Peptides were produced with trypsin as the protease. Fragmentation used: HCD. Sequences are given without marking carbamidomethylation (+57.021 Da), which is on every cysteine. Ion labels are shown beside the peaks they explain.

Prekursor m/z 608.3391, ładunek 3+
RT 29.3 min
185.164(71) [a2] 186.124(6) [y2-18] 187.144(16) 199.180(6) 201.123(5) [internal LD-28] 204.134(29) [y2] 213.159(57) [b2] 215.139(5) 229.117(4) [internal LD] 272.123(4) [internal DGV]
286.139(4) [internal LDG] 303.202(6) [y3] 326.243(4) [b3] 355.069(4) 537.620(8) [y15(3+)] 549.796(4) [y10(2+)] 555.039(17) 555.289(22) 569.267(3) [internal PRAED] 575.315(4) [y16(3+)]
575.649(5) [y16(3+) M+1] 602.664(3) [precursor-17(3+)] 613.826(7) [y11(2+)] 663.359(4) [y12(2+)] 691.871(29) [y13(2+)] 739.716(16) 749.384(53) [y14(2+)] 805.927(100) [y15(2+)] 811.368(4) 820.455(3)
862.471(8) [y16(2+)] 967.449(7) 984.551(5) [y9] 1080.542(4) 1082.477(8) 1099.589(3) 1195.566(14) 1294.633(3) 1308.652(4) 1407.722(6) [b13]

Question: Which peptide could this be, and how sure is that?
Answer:
1. VLLDGVQNPRAEDLVGK [0.99]